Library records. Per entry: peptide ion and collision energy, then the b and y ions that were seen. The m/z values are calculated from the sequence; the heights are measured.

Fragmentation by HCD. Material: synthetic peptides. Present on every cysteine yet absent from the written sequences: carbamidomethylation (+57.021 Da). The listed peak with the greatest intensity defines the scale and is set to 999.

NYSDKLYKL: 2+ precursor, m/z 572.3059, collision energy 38
[
- 132.102, 250 (y1)
- 260.197, 999 (y2)
- 278.114, 500 (b2)
- 365.146, 135 (b3)
- 423.260, 479 (y3)
- 433.753, 114 (y7 2+)
- 480.173, 125 (b4)
- 515.284, 94 (y8 2+)
- 536.344, 219 (y4)
- 664.439, 270 (y5)
- 721.352, 250 (b6)
- 779.466, 125 (y6)
- 866.498, 614 (y7)
- 884.415, 104 (b7)
- 1029.562, 52 (y8)
]

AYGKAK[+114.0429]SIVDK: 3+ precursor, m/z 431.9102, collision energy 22
[
- 147.113, 10 (y1)
- 235.108, 60 (b2)
- 262.140, 20 (y2)
- 361.208, 10 (y3)
- 501.801, 40 (y8 2+)
- 530.311, 999 (y9 2+)
- 561.324, 20 (y5)
- 611.843, 300 (y10 2+)
- 874.499, 20 (y7)
]

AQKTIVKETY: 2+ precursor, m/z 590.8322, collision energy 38
[
- 182.081, 999 (y1)
- 200.103, 829 (b2)
- 283.129, 648 (y2)
- 328.198, 149 (b3)
- 429.246, 340 (b4)
- 491.284, 128 (y8 2+)
- 540.266, 957 (y4)
- 542.330, 149 (b5)
- 639.335, 457 (y5)
- 641.398, 181 (b6)
- 752.419, 213 (y6)
- 853.467, 298 (y7)
- 981.562, 351 (y8)
- 999.583, 42 (b9)
]

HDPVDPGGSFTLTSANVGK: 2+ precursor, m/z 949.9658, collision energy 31
[
- 147.113, 50 (y1)
- 204.134, 110 (y2)
- 253.093, 999 (b2)
- 303.203, 70 (y3)
- 417.246, 50 (y4)
- 449.214, 80 (b4)
- 555.746, 50 (b11 2+)
- 564.241, 400 (b5)
- 575.315, 90 (y6)
- 668.349, 60 (y14 2+)
- 676.362, 80 (y7)
- 789.446, 40 (y8)
- 823.923, 110 (y17 2+)
- 848.402, 40 (b17 2+)
- 890.494, 70 (y9)
- 1110.485, 50 (b11)
- 1223.569, 50 (b12)
- 1238.638, 40 (y13)
- 1335.690, 639 (y14)
- 1450.717, 100 (y15)
- 1646.838, 210 (y17)
]

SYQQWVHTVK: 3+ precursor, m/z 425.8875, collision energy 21
[
- 147.113, 67 (y1)
- 242.648, 17 (y4 2+)
- 246.181, 17 (y2)
- 251.103, 350 (b2)
- 292.182, 17 (y5 2+)
- 347.229, 67 (y3)
- 379.161, 33 (b3)
- 385.221, 83 (y6 2+)
- 449.251, 183 (y7 2+)
- 484.288, 166 (y4)
- 513.280, 999 (y8 2+)
- 583.356, 83 (y5)
- 594.812, 183 (y9 2+)
- 769.436, 117 (y6)
- 897.494, 17 (y7)
]

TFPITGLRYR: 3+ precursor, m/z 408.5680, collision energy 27
[
- 175.119, 10 (y1)
- 249.123, 40 (b2)
- 383.222, 70 (y6 2+)
- 439.764, 80 (y7 2+)
- 488.290, 999 (y8 2+)
- 561.825, 20 (y9 2+)
- 765.437, 20 (y6)
]

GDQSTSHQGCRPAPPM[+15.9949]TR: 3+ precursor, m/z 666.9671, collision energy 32
[
- 173.056, 103 (b2)
- 175.119, 69 (y1)
- 301.114, 138 (b3)
- 388.146, 103 (b4)
- 471.253, 34 (y8 2+)
- 579.779, 448 (y10 2+)
- 607.752, 138 (b11 2+)
- 617.308, 103 (y5)
- 643.808, 482 (y11 2+)
- 712.338, 482 (y12 2+)
- 713.285, 69 (b7)
- 755.854, 723 (y13 2+)
- 785.397, 172 (y7)
- 806.378, 655 (y14 2+)
- 841.344, 103 (b8)
- 849.894, 999 (y15 2+)
- 913.923, 69 (y16 2+)
]